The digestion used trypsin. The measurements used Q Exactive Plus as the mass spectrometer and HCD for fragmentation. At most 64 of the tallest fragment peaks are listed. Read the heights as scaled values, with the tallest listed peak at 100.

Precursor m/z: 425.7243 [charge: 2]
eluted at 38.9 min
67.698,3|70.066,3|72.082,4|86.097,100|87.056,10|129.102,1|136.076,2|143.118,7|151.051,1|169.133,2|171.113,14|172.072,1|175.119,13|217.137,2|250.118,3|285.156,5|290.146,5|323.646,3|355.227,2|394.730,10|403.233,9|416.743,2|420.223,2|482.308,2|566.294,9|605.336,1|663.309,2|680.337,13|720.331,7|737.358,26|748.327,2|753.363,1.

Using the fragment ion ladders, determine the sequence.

The precursor at m/z 425.7243 with charge 2+ has a neutral mass of 849.434 Da.

y series, reading in from the C-terminus, initial value water plus a proton (19.018):
y1 175.119: +156.101 = R
y2 290.146: +115.027 = D
y3 403.233: +113.087 = L/I
y4 566.294: +163.061 = Y
y5 680.337: +114.043 = N
y6 737.358: +57.021 = G
From the last y ion to the whole peptide (MH+): 113.08 = L/I

b ladder from the N-terminus, baseline proton = 1.007:
b2 171.113: +170.106 = possibly A + V, or G + L/I (order not shown)
b3 285.156: +114.043 = N

The assignment is LGNYIDR, and calculation gives its mass as 849.434 Da. The steps do not tell L from I, so the letters chosen there are not shown by the ladders.

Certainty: near certain, 99%
Matched peaks: 86.097 is Imm-L/I, 87.056 is Imm-N, 136.076 is Imm-Y, 143.118 is a2, 171.113 is b2, 172.072 is internal GN, 175.119 is y1, 285.156 is b3, 290.146 is y2, 403.233 is y3, 566.294 is y4, 663.309 is y5-NH3, 680.337 is y5, 720.331 is y6-NH3, 737.358 is y6